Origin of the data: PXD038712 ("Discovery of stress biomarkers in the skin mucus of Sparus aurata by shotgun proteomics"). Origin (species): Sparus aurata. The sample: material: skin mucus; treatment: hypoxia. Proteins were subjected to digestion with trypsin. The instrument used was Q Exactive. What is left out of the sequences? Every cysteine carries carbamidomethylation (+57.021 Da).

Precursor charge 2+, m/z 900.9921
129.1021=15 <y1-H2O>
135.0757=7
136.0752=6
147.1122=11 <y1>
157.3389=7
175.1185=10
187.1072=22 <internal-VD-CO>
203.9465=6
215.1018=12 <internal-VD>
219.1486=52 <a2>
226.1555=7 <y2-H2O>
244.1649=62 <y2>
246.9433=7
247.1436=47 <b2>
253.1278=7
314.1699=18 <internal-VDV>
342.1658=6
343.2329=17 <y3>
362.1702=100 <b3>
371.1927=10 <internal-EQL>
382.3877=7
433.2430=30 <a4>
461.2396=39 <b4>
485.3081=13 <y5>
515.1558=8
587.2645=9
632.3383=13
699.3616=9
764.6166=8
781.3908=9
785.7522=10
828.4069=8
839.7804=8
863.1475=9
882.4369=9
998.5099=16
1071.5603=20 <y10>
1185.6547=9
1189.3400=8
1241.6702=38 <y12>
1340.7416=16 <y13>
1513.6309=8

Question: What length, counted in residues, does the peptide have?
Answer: Residue count: 17.

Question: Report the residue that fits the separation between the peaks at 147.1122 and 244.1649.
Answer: The gap is 97.0527, which matches proline (P), residue mass 97.0528.

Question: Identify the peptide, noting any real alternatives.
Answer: FVDVVGLESEQLAAVPK
Assignment confidence: high

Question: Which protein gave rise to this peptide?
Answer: Ubiquitin carboxyl-terminal hydrolase (UCHL1, A0A671YXK2), residues 28 to 44.

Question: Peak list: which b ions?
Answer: b2, b3 and b4.

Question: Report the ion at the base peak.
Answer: The signal at m/z 362.1702 corresponds to b3, namely the first 3 residues (FVD), charge 1+.

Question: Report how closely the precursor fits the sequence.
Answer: Calc. m/z 900.9907, error +1.5 ppm.